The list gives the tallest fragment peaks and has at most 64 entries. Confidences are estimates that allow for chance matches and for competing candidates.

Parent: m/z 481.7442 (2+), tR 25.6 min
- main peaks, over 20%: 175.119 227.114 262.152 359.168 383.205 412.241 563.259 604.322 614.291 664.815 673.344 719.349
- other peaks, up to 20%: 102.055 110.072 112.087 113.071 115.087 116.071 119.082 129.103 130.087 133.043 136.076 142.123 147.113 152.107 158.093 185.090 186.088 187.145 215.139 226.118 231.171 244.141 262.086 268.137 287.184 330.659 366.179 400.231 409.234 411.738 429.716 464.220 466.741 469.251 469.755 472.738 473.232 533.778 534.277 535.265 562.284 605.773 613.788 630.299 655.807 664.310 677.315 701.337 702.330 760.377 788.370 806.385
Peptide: SRN[+0.9840]GFPQR
Estimated probability: 99%
Modified residues: deamidation on N3; Molecular formula: C40H63N15O13; Calculated mass: 961.4730 Da; Precursor mass error: +0.9 ppm; Intensity explained: 50%; Bond coverage: 5 of 7; Neutral mass: 961.474 Da; Stretches of unproven order: S1-R2, G4-F5
Assignments: [(175.119, "y1 +R"), (400.231, "y3 +PQ"), (604.322, "y5 +GF"), (719.349, "y6 +N[+0.9840]"), (244.141, "b2 +SR"), (359.168, "b3 +N[+0.9840]"), (563.259, "b5 +GF"), (330.659, "b6++ +P"), (788.370, "b7 +Q"), (158.093, "y1-NH3"), (383.205, "y3-NH3"), (429.716, "y7-NH3++"), (227.114, "b2-NH3"), (535.265, "a5"), (760.377, "a7"), (472.738, "parent-H2O++"), (473.232, "parent-NH3++"), (226.118, "int. PQ"), (112.087, "imm(R-NH3)")]

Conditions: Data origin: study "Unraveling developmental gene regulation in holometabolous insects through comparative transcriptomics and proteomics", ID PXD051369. Source species: Bombyx mori. Cryo-milled whole animals lysed in LDS/DTT, short NuPAGE gel run, in-gel trypsin digestion, C18 StageTips; 50 cm C18 nanoLC, Orbitrap Exploris 480, positive mode, top-20 DDA; MaxQuant LFQ. Sample conditions: material: whole animal; time: pupa, day 3 post-pupation; stage: pupa. Proteolytic enzyme: trypsin. Measured on Orbitrap Exploris 480 (HCD).